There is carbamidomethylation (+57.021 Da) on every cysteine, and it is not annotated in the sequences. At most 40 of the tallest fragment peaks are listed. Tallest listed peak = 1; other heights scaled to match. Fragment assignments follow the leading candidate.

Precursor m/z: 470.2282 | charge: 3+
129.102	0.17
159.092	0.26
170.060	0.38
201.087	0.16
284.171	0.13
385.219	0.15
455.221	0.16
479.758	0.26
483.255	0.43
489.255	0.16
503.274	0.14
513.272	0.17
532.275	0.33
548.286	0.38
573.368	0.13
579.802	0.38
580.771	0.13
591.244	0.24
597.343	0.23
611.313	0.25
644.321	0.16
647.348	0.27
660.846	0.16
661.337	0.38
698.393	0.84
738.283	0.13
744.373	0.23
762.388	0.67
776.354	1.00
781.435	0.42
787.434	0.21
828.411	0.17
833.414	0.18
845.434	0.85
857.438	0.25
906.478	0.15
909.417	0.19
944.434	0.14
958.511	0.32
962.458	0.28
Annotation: y5 at 661.337; y6 +T at 762.388; y7 +M[+15.9949] at 909.417; y7++ at 455.221; y1-H2O at 129.102; y5-CH4SO at 597.343; y5-NH3 at 644.321; y6-CH4SO at 698.393; y6-H2O at 744.373; y7-CH4SO at 845.434; y8-CH4SO at 958.511; imm W at 159.092
Proposed peptide: WAEIM[+15.9949]TNM[+15.9949]RPK 0.90
Modified residues: oxidation on M5 and oxidation on M8 | Calculated monoisotopic mass: 1407.6639 Da | Precursor error: -0.8 ppm | Share of listed intensity explained: 38% | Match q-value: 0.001 | Order not fixed by the main ion series: W1-I4, N7-K11

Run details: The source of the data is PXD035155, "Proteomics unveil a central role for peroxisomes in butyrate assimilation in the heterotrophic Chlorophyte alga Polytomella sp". Derived from Polytomella sp. SAG 198.80. Enzyme: trypsin. Acquisition was done on Q Exactive HF.